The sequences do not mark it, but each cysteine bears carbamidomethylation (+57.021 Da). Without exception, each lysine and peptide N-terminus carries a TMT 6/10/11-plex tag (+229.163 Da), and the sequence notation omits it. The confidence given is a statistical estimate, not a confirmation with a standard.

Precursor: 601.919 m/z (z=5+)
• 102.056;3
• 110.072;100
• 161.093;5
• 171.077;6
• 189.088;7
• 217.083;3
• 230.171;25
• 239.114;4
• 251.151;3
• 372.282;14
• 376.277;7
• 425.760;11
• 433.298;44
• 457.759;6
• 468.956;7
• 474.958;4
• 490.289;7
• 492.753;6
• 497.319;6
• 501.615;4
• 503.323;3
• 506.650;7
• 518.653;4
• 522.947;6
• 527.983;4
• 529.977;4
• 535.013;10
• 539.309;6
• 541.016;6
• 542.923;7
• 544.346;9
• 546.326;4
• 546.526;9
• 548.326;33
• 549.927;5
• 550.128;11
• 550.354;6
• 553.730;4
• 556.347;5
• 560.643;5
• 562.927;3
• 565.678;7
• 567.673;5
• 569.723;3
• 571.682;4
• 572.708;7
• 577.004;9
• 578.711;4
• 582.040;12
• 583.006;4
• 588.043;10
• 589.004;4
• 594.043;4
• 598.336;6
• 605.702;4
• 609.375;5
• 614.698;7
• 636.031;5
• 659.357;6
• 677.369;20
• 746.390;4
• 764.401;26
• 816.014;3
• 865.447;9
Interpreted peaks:
y1 +K: 376.28
y2 +G: 433.30
y3 +D: 548.33
y4 +E: 677.37
y5 +S: 764.40
y6 +T: 865.45
b2 +M(ox)I: 490.29
y4-H2O: 659.36
y5-H2O: 746.39
y7-H2O++: 492.75
b6-H3PO4++: 457.76
int(TS-CO): 161.09
int(TS-H2O): 171.08
int(TS): 189.09
int(SE): 217.08
int(HT): 239.11
int(IH): 251.15
Imm-E: 102.06
Imm-H: 110.07
cleaved tag: 230.17
Top candidate: M(ox)IQRGT(ph)QKS(ph)IIIHTSEDGK, 80%
Measured neutral mass: 3004.559 Da

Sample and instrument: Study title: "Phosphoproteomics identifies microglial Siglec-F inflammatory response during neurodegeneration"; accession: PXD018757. The sample is from Mus musculus. Sample conditions: method: TMT labelled, phosphopeptide enrichment, LC-MS/MS. Enzyme used for proteolysis: trypsin. The fragments were produced by HCD.